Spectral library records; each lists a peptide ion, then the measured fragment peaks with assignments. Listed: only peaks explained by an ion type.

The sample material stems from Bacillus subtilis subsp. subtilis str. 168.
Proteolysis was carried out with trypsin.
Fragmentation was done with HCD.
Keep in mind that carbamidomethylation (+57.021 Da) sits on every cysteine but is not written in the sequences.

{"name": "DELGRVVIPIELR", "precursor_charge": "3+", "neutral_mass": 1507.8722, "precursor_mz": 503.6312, "ms2": [[102.0548, 3, "imm. E"], [112.0866, 3, "imm. R-NH3"], [158.0916, 6, "y1-NH3"], [175.1181, 16, "y1"], [183.1483, 19, "int. IP-CO"], [211.1428, 7, "int. IP"], [214.1289, 2, "int. GR"], [215.1377, 3, "int. EL-CO"], [217.0809, 21, "a2"], [225.1219, 1, "int. EL-H2O"], [243.1325, 3, "int. EL"], [245.0756, 16, "b2"], [271.1743, 4, "y2-NH3"], [286.1438, 1, "b5 2+"], [288.2015, 29, "y2"], [314.1932, 15, "y5 2+"], [327.2110, 4, "int. LGR"], [335.6785, 2, "b6 2+"], [340.1844, 8, "int. PIE"], [358.1595, 1, "b3"], [399.2334, 2, "y3-H2O"], [400.2176, 2, "y3-NH3"], [412.2652, 3, "int. GRVV"], [417.2433, 18, "y3"], [426.2798, 3, "int. LGRV"], [453.2696, 2, "int. IPIE"], [456.2549, 1, "int. ELGR"], [530.3271, 20, "y4"], [543.2869, 1, "a5"], [571.2811, 18, "b5"], [576.3643, 4, "y10 2+"], [609.3751, 2, "y5-H2O"], [610.3527, 5, "y5-NH3"], [627.3795, 100, "y5"], [632.9047, 14, "y11 2+"], [642.3539, 12, "a6"], [652.3359, 1, "b6-H2O"], [653.3234, 1, "b6-NH3"], [670.3492, 24, "b6"], [740.4658, 7, "y6"], [741.4209, 23, "a7"], [751.4086, 2, "b7-H2O"], [769.4164, 43, "b7"], [839.5308, 2, "y7"], [854.5057, 13, "a8"], [882.5015, 11, "b8"], [938.5911, 2, "y8"]]}
Posterior probability: 99%

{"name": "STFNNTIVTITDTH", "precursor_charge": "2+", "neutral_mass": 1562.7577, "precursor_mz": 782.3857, "ms2": [[110.0711, 30, "imm. H"], [120.0805, 100, "imm. F"], [156.0761, 60, "y1"], [161.0913, 9, "a2"], [171.0754, 8, "b2-H2O"], [189.0868, 12, "b2"], [239.1130, 11, "y2-H2O"], [257.1237, 46, "y2"], [296.1961, 8, "int. TIV-H2O"], [314.2056, 7, "int. TIV"], [318.1456, 12, "b3-H2O"], [330.1395, 6, "int. NNT"], [372.1507, 21, "y3"], [431.2112, 8, "int. TITD"], [455.1866, 6, "y4-H2O"], [473.1977, 47, "y4"], [586.2836, 19, "y5"], [687.3272, 43, "y6"], [786.3972, 49, "y7"], [899.4779, 29, "y8"], [1000.5327, 14, "y9"], [1114.5599, 9, "y10"]]}
Posterior probability: 99%